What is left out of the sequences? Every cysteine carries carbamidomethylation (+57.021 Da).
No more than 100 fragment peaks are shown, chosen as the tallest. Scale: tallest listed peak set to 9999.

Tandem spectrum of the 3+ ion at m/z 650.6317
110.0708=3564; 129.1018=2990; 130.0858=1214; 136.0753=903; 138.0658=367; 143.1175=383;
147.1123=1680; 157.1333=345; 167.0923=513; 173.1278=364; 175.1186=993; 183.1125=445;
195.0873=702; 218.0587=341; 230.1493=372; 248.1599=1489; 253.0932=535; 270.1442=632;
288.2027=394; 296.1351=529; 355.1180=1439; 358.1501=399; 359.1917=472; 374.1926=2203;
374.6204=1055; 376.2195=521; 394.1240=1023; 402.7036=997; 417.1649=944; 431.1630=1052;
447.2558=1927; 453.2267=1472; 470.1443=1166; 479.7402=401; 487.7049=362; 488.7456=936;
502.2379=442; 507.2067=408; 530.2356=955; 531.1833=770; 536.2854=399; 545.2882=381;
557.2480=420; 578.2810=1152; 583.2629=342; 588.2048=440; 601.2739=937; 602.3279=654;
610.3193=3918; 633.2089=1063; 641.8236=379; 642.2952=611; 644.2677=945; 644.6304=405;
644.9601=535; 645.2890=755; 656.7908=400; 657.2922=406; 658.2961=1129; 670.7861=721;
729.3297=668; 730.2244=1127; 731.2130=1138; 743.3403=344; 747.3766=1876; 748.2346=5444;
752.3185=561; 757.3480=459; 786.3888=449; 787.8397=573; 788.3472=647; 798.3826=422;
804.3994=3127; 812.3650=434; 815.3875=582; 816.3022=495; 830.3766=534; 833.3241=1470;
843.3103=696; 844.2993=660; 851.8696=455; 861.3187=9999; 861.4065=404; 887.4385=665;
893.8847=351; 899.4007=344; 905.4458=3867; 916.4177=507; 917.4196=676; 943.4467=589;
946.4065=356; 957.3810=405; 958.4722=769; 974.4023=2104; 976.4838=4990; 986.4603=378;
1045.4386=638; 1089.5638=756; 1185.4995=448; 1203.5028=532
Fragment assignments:
| m/z | ion |
|---|---|
| 147.1123 | y1 |
| 248.1599 | y2 |
| 376.2195 | y3 |
| 447.2558 | y4 |
| 610.3193 | y5 |
| 747.3766 | y6 |
| 374.1926 | y6^2 |
| 804.3994 | y7 |
| 402.7036 | y7^2 |
| 905.4458 | y8 |
| 453.2267 | y8^2 |
| 976.4838 | y9 |
| 488.7456 | y9^2 |
| 1089.5638 | y10 |
| 545.2882 | y10^2 |
| 798.3826 | y14^2 |
| 578.2810 | y15^3 |
| 218.0587 | b2 |
| 355.1180 | b3 |
| 470.1443 | b4 |
| 633.2089 | b5 |
| 748.2346 | b6 |
| 374.6204 | b6^2 |
| 861.3187 | b7 |
| 431.1630 | b7^2 |
| 974.4023 | b8 |
| 487.7049 | b8^2 |
| 1045.4386 | b9 |
| 1203.5028 | b11 |
| 670.7861 | b12^2 |
| 752.3185 | b13^2 |
| 787.8397 | b14^2 |
| 851.8696 | b15^2 |
| 129.1018 | y1-18 |
| 130.0858 | y1-17 |
| 230.1493 | y2-18 |
| 359.1917 | y3-17 |
| 786.3888 | y7-18 |
| 887.4385 | y8-18 |
| 958.4722 | y9-18 |
| 479.7402 | y9-18^2 |
| 536.2854 | y10-18^2 |
| 730.2244 | b6-18 |
| 843.3103 | b7-18 |
| 1185.4995 | b11-18 |
| 893.8847 | b16-17^2 |
| 833.3241 | a7 |
| 946.4065 | a8 |
| 644.6304 | precursor-18^3 |
| 644.9601 | precursor-17^3 |
| 167.0923 | GH-28 internal |
| 195.0873 | GH internal |
| 253.0932 | HD internal |
| 296.1351 | TGH internal |
| 358.1501 | GHY internal |
| 394.1240 | DYD internal |
| 507.2067 | DYDL internal |
| 531.1833 | HDYD internal |
| 110.0708 | immonium H |
| 136.0753 | immonium Y |
| 645.2890 | precursor-17^3 M+1 |
| 788.3472 | b14^2 M+1 |
ID: CGHDYDLIATGHYAQTK, 0.99
Modified residues: only the fixed ones
Elemental formula: C84H124N24O28S
Calculated monoisotopic mass: 1948.8738 Da
Share of listed intensity explained: 79%
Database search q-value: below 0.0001
Neutral mass: 1948.873 Da
Order taken from the database: C1-G2

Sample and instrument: In terms of species, the sample is from Prevotella intermedia ATCC 25611 = DSM 20706. Protease for the digest: trypsin. Note that the instrument was Orbitrap Fusion Lumos.